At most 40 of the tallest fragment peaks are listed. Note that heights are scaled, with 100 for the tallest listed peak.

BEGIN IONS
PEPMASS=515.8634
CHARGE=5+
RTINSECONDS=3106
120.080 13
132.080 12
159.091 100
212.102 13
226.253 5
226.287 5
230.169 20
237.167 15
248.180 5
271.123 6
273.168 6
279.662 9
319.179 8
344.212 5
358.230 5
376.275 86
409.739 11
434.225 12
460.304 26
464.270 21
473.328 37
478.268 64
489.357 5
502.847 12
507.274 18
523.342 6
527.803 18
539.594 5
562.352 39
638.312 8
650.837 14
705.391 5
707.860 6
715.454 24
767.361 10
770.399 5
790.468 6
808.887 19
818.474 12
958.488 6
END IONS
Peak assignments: {"376.275": "y1", "562.352": "y2", "638.312": "y8++", "279.662": "b3++", "705.391": "b4", "818.474": "b5", "409.739": "b5++", "478.268": "b6++", "319.179": "b6+++", "527.803": "b7++", "650.837": "b9++", "434.225": "b9+++", "707.860": "b10++", "808.887": "b12++", "539.594": "b12+++", "273.168": "y2-NH3++", "212.102": "int PN", "120.080": "Imm-F", "159.091": "Imm-W", "230.169": "cleaved tag"}
Matches:
* (+229.16)-RGDFIHVMDNSDPNWWK(+229.16) (99%)
Modified residues: a TMT 6/10/11-plex tag on the N-terminus and a TMT 6/10/11-plex tag on K17
Calculated mass: 2574.2844 Da
Bonds covered: 10 of 16
Protein: Growth factor receptor-bound protein 2 (GRB2, P62993)

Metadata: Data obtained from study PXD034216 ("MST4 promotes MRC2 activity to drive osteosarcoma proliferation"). Species sampled: Homo sapiens. Recorded for this sample: strain: SaOS-2; material: osteosarcoma cells; tmt mix: MST4 overexpression and empty vector control, three replicates each. The peptides result from digestion with trypsin. Peptides were fragmented with HCD and the spectra were recorded on Orbitrap Fusion.